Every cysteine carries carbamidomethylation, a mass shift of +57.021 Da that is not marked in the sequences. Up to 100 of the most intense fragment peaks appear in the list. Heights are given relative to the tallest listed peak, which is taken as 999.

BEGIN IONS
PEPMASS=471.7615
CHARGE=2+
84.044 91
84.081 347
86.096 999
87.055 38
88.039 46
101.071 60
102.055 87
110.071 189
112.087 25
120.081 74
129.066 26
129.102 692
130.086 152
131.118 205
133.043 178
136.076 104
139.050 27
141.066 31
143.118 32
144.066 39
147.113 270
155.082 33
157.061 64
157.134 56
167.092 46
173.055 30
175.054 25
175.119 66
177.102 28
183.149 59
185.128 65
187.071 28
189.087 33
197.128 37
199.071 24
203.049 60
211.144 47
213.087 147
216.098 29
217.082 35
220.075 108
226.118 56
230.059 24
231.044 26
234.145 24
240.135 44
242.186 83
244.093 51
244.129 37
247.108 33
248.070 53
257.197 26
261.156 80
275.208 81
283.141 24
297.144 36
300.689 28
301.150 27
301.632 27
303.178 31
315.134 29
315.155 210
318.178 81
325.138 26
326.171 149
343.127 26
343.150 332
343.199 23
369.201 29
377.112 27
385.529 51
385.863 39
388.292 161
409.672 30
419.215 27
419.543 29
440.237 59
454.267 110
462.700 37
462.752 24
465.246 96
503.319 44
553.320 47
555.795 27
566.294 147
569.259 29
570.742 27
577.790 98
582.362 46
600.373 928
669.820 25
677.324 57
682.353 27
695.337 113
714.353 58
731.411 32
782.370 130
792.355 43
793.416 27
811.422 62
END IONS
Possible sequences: {"PN[Deamidated]INN[Deamidated]LKK": "high, 85%"}
Formula: C41H71N11O14; Share of listed intensity explained: 34%; Cleavages seen: 6 of 7; Residues whose order the peaks leave open: P1-N2
Identified fragments: imm. K-NH3 = 84.081, imm. L/I = 86.096, imm. N = 87.055, y1-H2O+ = 129.102, y1-NH3+ = 130.086, y1+ = 147.113, b2+ = 213.087, y2-H2O+ = 257.197, y2+ = 275.208, b3+ = 326.171, y3+ = 388.292, y4+ = 503.319

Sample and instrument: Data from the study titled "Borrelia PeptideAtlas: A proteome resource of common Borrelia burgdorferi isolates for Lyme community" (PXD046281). The sample originates from Borreliella burgdorferi. Sample details: run type: fraction series; strain: B31-5A4; extract: total proteome, high pH reversed-phase fractionation; fraction: fraction 5.